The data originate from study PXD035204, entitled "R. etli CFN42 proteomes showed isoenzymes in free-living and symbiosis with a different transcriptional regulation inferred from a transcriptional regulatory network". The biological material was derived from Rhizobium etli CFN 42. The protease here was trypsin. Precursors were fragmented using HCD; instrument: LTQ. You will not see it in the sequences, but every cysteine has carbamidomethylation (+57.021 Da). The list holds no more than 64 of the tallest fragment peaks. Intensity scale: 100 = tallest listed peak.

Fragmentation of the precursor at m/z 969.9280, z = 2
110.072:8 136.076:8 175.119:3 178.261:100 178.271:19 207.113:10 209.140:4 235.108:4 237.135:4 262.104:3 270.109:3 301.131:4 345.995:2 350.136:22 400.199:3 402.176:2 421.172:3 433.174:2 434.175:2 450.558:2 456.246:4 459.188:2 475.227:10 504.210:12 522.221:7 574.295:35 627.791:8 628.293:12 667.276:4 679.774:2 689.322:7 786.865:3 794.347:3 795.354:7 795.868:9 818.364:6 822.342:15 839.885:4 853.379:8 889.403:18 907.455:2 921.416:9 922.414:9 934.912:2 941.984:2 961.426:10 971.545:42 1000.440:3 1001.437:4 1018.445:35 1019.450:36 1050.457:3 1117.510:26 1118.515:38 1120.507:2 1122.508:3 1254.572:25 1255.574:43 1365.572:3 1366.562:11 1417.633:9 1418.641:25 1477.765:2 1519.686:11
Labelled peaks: 110.07 immonium H, 136.08 immonium Y, 207.11 a_2, 209.14 int(HV-CO), 235.11 b_2, 237.14 int(HV), 262.10 y_2, 301.13 int(YH), 350.14 b_3, 400.20 y_3-H2O, 402.18 int(TYH), 421.17 b_4, 475.23 y_4, 504.21 b_5-H2O, 522.22 b_5, 574.30 y_5, 627.79 y_11++, 628.29 y_11++ iso1, 667.28 b_6-H2O, 689.32 y_6, 794.35 a_7, 818.36 y_7, 822.34 b_7, 889.40 y_8, 921.42 b_8, 922.41 b_8 iso1, 1000.44 y_9-H2O, 1001.44 y_9-H2O iso1, 1018.45 y_9, 1019.45 y_9 iso1, 1050.46 b_9, 1117.51 y_10, 1254.57 y_11, 1365.57 b_12, 1417.63 y_12
Peptide matches:
1. AYDATYHVEAEDVGRQD (prob. 99%)
Formula: C82H119N23O32
Theoretical neutral mass: 1937.8391 Da
Precursor mass error: +1.2 ppm
Backbone bonds with an ion: 13 of 16
Protein match: PhoH-like protein (phoH, Q2KD89)
Taxon: Rhizobium etli
Precursor neutral mass: 1937.841 Da